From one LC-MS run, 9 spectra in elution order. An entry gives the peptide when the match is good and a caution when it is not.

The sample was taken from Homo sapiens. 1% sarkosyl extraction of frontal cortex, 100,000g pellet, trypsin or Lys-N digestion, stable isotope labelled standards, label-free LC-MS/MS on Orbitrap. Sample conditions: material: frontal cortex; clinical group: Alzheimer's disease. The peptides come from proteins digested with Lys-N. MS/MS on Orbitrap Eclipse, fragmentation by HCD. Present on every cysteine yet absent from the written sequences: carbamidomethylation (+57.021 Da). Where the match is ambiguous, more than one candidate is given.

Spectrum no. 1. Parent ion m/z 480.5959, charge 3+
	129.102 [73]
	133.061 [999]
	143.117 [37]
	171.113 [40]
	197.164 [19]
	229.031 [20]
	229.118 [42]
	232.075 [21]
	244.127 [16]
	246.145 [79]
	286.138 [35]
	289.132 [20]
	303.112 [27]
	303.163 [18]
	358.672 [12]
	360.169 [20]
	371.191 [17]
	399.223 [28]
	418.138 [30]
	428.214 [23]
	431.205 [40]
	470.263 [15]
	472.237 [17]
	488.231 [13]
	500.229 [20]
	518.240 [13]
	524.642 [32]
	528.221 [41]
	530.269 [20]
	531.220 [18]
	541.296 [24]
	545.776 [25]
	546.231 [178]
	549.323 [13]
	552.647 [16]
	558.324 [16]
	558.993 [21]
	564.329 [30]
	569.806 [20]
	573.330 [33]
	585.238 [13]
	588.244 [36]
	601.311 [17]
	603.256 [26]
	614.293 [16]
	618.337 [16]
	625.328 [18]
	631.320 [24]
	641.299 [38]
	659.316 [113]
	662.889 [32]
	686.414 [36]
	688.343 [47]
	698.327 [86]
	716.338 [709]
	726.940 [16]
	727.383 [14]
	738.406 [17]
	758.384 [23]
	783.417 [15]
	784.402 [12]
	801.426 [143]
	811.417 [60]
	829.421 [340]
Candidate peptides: {"KAEPLAVGKEDPVS": "very low, 35%"}
Peak identities:
y5-H2O: 528.221
y5: 546.231
b11^2: 569.806
b12^2: 618.337
Apparently also in the isolation window: KCAADLGLN, charge 2, m/z 481.24; its peaks: y1 133.061, y2 246.145, b2 289.132, y3 303.163, b3 360.169, b4 431.205, b6 659.316, b7 716.338, b8 829.421

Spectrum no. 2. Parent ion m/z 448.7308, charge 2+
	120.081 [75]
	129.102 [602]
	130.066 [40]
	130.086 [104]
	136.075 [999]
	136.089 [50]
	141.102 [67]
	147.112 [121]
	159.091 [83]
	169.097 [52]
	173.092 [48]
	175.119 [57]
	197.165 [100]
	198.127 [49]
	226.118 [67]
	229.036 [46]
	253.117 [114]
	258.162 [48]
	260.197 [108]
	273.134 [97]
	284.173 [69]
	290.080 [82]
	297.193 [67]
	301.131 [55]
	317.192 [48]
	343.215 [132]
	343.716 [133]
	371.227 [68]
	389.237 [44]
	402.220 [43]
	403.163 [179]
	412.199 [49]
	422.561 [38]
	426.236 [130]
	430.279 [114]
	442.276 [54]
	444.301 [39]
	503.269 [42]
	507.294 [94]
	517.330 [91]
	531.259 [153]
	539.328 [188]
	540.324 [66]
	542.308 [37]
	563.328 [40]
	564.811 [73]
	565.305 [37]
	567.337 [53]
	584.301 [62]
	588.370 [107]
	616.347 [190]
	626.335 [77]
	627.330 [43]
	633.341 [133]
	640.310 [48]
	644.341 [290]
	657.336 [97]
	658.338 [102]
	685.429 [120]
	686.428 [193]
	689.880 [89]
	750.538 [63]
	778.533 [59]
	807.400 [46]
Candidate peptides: {"KLCELYA": "very low, 30%", "KICELYA": "very low, 15%"}
Mass alone cannot separate the I and L versions.
Peak identities, assuming the first:
immonium Y: 136.075
y2: 253.117
b3: 402.220
int. LCE: 403.163
b4: 531.259
a5: 616.347
b5-H2O: 626.335
b5: 644.341
b6: 807.400
Apparently also in the isolation window: KNWLDPAKEIK, charge 3, m/z 447.92; its peaks: y1 147.112, y2 260.197, y3 389.237, y4 517.330, b4 542.308, y5 588.370, b5 657.336

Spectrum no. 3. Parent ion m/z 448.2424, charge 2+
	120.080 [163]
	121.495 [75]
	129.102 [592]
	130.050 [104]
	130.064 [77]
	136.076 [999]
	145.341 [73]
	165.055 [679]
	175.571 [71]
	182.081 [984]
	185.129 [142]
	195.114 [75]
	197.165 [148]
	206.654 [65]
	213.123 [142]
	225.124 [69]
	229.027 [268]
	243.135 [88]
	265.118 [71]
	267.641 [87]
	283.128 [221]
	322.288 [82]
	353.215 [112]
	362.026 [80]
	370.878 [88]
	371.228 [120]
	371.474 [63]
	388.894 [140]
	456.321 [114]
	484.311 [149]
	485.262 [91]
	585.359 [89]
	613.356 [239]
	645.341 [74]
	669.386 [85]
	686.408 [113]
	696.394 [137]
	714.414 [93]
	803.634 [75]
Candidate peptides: {"KIELETY": "high, 85%"}
Mods: none | Elemental formula: C41H66N8O14 | Monoisotopic mass: 894.4698 Da | Taxon: Homo sapiens
Peak identities:
immonium Y: 136.076
y1: 182.081
int. IE-H2O: 225.124
int. IE: 243.135
y2-H2O: 265.118
y2: 283.128
b3-H2O: 353.215
b3: 371.228
b4: 484.311
int. IELE: 485.262
a5: 585.359
b5: 613.356
b6-H2O: 696.394

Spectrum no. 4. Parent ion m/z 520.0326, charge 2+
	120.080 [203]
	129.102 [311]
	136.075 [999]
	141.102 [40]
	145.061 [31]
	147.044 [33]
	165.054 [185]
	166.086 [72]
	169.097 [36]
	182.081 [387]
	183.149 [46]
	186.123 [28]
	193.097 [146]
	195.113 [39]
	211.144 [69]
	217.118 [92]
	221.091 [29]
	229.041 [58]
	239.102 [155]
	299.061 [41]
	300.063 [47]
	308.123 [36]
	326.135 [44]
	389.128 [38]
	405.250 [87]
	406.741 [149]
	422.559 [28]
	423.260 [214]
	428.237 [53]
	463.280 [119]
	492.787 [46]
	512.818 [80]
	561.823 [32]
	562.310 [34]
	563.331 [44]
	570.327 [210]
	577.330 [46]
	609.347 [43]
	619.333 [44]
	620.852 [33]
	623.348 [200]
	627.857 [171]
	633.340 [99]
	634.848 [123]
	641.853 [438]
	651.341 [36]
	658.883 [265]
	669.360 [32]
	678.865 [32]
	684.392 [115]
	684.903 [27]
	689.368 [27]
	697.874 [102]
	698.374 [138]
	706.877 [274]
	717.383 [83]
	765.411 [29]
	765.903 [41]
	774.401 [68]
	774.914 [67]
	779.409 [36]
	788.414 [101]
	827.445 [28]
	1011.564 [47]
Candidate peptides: not identified

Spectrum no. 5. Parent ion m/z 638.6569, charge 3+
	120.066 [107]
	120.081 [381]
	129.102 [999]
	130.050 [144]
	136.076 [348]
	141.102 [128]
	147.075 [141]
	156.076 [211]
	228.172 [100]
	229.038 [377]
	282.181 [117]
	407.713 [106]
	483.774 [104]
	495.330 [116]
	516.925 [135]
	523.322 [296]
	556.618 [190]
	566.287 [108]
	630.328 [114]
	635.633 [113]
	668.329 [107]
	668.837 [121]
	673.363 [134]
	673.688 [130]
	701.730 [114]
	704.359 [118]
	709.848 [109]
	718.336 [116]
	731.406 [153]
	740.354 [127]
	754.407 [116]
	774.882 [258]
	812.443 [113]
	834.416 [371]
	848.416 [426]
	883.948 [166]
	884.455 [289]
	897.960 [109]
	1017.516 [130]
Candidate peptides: {"[Acetyl]-SYCRQEGKDRIIFVT": "high, 85%"}
Mods: acetylation on the N-terminus | Elemental formula: C83H132N24O26S | Monoisotopic mass: 1912.9465 Da | Taxon: Homo sapiens
Peak identities:
y1: 120.066
immonium F: 120.081
b1: 130.050
immonium Y: 136.076
b11^2: 718.336
y12^2: 731.406
b12^2: 774.882
b13^2: 848.416
y14-H2O^2: 883.948
y14-NH3^2: 884.455
b14^2: 897.960

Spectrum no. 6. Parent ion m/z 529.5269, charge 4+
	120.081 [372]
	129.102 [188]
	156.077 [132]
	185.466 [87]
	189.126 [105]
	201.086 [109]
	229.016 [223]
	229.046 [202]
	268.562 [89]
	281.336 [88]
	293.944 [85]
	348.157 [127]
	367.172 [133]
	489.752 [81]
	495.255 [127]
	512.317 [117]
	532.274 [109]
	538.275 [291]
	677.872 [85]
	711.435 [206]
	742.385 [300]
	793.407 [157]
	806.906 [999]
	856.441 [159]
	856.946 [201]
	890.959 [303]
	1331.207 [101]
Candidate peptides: {"KRTPSEAERWLEEVSQVA": "high, 90%"}
Mods: none | Elemental formula: C91H147N27O31 | Monoisotopic mass: 2114.0756 Da | Taxon: Homo sapiens
Peak identities:
y2: 189.126
int. EA: 201.086
b12^3: 495.255
b13^3: 538.275
b11^2: 677.872
b12^2: 742.385
b13^2: 806.906
b14^2: 856.441
b14^2+i: 856.946
b15-H2O^2: 890.959

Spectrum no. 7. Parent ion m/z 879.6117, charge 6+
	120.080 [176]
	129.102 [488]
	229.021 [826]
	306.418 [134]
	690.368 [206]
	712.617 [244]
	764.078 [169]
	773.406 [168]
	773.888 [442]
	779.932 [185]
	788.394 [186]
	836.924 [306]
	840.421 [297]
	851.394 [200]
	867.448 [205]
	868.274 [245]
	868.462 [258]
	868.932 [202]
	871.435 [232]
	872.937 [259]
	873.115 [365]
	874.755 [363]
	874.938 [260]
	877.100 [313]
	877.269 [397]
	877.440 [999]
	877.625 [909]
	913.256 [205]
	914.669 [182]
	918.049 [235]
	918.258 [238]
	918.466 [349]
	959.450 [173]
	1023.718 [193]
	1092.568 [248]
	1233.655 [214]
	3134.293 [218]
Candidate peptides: not identified

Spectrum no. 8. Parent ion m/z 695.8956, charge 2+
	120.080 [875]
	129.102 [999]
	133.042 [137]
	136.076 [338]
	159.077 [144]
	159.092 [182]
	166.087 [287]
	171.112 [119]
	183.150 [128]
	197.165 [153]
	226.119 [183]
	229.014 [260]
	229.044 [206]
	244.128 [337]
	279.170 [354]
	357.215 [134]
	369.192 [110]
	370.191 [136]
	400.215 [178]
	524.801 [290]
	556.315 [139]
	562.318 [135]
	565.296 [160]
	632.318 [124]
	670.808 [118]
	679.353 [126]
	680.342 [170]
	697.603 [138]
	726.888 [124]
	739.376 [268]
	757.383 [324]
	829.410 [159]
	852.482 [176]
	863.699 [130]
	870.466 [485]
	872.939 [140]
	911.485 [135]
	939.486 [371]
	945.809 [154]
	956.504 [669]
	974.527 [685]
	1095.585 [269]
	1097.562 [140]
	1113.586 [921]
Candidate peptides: {"KEVWKQAGKGLF": "low, 40%"}
Peak identities:
immonium F: 120.080
immonium W: 159.092
y1: 166.087
y2: 279.170
b3: 357.215
b7-H2O: 852.482
b7: 870.466
b10-NH3: 1095.585

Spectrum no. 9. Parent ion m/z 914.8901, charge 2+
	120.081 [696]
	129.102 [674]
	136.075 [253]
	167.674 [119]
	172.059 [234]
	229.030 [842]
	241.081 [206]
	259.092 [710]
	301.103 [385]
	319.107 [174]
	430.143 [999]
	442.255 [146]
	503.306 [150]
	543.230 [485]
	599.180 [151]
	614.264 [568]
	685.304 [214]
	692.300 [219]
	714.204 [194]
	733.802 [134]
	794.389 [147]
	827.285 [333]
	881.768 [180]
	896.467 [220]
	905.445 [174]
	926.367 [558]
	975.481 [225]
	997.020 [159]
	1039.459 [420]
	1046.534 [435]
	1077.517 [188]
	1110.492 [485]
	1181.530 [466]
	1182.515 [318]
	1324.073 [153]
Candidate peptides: no peptide assigned